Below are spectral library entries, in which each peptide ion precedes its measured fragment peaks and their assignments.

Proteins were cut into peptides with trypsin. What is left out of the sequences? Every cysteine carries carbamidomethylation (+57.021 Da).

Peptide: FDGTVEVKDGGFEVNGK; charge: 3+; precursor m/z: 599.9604
129.102;100.0 y1-H2O, 130.086;15.3 y1-NH3, 136.076;65.0, 147.113;32.3 y1,
157.134;6.5, 159.077;9.5 internal GT, 173.129;13.7 internal TV-CO, 175.119;13.1,
183.149;11.2, 185.165;14.0, 186.124;19.3 y2-H2O, 187.108;6.1 y2-NH3,
191.118;17.4, 201.123;31.6 internal TV, 204.134;29.5 y2, 217.097;47.9,
221.129;18.8, 228.133;6.1, 229.118;31.7 internal VE, 235.108;64.1 a2,
240.134;24.3, 249.123;12.7, 256.093;12.4 internal DGT-H2O, 263.103;63.9 b2,
274.103;12.9 internal DGT, 279.098;19.5, 283.140;6.9, 301.151;13.8 y3-NH3,
318.177;35.2 y3, 320.124;14.8 b3, 355.161;13.1, 375.166;6.5,
387.187;16.0 internal GTVE, 392.182;11.2, 403.159;12.3 b4-H2O, 417.245;17.6 y4,
502.220;6.9 b5-H2O, 520.243;14.2 b5, 525.761;21.2 y10 2+, 546.285;14.3 y5,
575.296;21.6 y11 2+, 630.813;28.7 y12-H2O 2+, 637.299;12.2, 639.816;18.6 y12 2+,
686.806;6.9, 689.350;41.5 y13 2+, 709.311;18.8, 733.352;11.9 y7-NH3,
750.382;15.1 y7, 759.379;16.4 y15-H2O 2+, 768.386;67.0 y15 2+, 804.452;12.5,
807.403;33.4 y8, 808.391;33.4, 816.894;14.0 y16-H2O 2+, 817.398;20.8 y16-NH3 2+,
825.903;51.7 y16 2+, 853.485;6.6, 899.401;6.6, 921.464;12.6,
922.424;65.4 y9, 1050.514;35.1 y10, 1149.586;25.1 y11, 1278.628;13.8 y12
Probability: 99%